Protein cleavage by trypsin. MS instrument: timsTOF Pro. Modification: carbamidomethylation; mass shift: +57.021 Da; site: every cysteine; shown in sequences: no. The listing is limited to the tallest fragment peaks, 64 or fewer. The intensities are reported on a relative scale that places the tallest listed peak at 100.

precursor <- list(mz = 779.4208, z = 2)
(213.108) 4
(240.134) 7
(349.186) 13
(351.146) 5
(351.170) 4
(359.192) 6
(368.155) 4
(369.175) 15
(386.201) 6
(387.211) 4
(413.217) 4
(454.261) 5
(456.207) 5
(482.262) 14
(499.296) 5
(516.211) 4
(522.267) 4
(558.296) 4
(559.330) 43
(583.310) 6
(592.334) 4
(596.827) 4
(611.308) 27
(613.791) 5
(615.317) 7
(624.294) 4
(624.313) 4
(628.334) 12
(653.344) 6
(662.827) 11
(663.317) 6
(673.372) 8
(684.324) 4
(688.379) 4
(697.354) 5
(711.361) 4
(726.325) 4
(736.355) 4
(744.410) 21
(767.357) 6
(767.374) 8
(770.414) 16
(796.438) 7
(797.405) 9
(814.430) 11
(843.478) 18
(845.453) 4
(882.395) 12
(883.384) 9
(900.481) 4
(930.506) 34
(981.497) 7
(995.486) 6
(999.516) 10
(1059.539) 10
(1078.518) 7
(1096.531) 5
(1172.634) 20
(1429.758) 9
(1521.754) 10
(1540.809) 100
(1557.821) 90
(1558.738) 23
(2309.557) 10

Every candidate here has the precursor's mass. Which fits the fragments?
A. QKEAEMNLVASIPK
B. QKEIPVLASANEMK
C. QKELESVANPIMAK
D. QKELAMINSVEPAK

Chosen: C (QKELESVANPIMAK).

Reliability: confident, 99%
Interpreted peaks:
559.330 y5
930.506 y9
611.308 b5-NH3
744.410 y7
1172.634 y11
843.478 y8
770.414 prec-H2O++
369.175 b3-NH3
482.262 b4-NH3
349.186 y3
628.334 b5
814.430 b7
999.516 b9
1059.539 y10
1429.758 y13
797.405 b7-NH3
673.372 y6
981.497 b9-H2O
240.134 b2-NH3
386.201 b3
697.354 b6-H2O
499.296 b4